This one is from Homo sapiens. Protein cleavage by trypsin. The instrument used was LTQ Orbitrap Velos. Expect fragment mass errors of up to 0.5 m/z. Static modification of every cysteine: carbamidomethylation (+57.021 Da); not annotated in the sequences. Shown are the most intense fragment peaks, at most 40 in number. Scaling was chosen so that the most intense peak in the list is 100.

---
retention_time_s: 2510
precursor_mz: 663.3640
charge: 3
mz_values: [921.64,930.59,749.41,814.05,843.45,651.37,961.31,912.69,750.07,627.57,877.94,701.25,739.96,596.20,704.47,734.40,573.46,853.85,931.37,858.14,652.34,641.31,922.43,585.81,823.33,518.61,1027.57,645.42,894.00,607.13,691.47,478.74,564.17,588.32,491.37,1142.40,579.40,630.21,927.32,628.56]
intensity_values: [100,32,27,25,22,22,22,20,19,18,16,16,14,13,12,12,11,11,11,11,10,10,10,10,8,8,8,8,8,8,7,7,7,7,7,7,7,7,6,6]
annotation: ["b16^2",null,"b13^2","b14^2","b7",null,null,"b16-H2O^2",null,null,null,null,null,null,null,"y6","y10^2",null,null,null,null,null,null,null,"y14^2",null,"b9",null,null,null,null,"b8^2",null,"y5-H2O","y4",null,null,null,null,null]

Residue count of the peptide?
Length: 17 residues.

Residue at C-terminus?
Lysine, i.e. K.

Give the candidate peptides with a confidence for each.
VSRLEEELANLKDESKK
Estimated probability: 99%

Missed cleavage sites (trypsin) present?
3 found, after R3, K12 and K16.

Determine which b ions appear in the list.
b7, b8, b9, b13, b14 and b16.

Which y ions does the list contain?
y4, y6, y10 and y14.